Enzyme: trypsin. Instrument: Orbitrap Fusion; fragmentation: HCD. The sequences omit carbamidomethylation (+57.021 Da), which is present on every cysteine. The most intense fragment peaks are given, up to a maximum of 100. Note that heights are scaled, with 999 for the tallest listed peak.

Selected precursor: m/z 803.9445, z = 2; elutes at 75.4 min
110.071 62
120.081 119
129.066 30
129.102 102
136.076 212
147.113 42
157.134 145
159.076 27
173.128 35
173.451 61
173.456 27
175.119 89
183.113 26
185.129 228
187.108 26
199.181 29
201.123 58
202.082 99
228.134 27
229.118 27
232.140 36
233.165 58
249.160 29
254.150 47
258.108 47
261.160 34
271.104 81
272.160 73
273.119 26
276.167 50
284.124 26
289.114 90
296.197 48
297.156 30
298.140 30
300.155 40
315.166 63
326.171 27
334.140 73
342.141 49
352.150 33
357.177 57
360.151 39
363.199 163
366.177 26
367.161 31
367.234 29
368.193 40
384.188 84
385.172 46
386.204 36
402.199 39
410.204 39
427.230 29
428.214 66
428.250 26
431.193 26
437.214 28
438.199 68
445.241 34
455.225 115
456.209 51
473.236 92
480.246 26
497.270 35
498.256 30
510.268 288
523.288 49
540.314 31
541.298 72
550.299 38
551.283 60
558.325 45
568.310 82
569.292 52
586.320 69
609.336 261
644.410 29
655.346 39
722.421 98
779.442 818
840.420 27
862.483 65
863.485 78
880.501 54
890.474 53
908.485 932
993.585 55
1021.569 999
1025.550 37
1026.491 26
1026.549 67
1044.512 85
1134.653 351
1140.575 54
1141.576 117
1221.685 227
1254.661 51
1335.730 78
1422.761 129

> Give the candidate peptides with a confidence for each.
LASNSLLEGLVFSTR - 99%

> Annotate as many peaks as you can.
1021.569 is y9 | 908.485 is y8 | 779.442 is y7 | 1134.653 is y10 | 510.268 is y4 | 609.336 is y5 | 185.129 is b2 | 1221.685 is y11 | 363.199 is y3 | 157.134 is a2 | 1422.761 is y13 | 120.081 is immonium F | 455.225 is b5-H2O | 202.082 is int SN | 722.421 is y6 | 473.236 is b5 | 289.114 is int SNS | 175.119 is y1 | 568.310 is b6-H2O | 271.104 is int SNS-H2O | 1335.730 is y12 | 272.160 is b3 | 586.320 is b6 | 315.166 is int NSL | 201.123 is int SL | 890.474 is y8-H2O | 569.292 is b6-NH3 | 456.209 is b5-NH3 | 276.167 is y2 | 254.150 is b3-H2O | 558.325 is a6 | 300.155 is int LEG | 368.193 is b4-H2O | 402.199 is int SNSL | 360.151 is int ASNS | 386.204 is b4 | 173.128 is int SL-CO | 445.241 is a5 | 297.156 is int NSL-H2O | 159.076 is int AS | 273.119 is int ASN | 428.250 is int NSLL | 183.113 is int SL-H2O
Apparently also in the isolation window: TSYLDYSMSVIIGR [z=2] - 232.140 is y2 | 352.150 is b3 | 644.410 is y6 | 862.483 is y8 | 1025.550 is y9 | 1140.575 is y10